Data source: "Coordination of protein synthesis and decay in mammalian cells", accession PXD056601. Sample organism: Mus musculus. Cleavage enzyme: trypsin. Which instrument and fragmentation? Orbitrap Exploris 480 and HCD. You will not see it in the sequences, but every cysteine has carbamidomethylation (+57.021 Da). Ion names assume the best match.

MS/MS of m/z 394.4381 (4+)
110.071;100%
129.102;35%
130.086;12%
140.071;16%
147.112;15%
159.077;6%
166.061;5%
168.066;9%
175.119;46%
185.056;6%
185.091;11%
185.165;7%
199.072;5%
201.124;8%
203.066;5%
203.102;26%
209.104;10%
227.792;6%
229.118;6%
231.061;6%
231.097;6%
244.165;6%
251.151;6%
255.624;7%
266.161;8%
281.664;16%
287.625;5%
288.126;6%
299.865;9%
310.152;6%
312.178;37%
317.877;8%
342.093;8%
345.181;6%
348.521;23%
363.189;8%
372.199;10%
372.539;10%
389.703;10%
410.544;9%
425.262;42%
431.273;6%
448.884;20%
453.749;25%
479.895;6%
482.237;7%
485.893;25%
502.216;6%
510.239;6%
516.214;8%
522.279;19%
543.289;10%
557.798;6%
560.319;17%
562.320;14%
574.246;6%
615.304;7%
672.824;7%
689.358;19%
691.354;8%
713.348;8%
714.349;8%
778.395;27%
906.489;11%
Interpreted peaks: Imm-H = 110.071; y1 = 175.119; internal DD-CO = 203.066; a2 = 203.102; internal AH = 209.104; internal DD = 231.061; b2 = 231.097; internal HL = 251.151; internal HK = 266.161; y4^2 = 281.664; y2 = 312.178; y8^3 = 348.521; y9^3 = 372.199; y6^2 = 389.703; y10^3 = 410.544; y3 = 425.262; y11^3 = 448.884; y7^2 = 453.749; internal HKSE = 482.237; y8^2 = 522.279; y9^2 = 557.798; y4 = 562.320; y10^2 = 615.304; y11^2 = 672.824; y6 = 778.395; y7 = 906.489
Possible peptides:
1) TEDDAHKSEHLHR | 0.99
Precursor error: -0.0 ppm | Matched intensity: 58%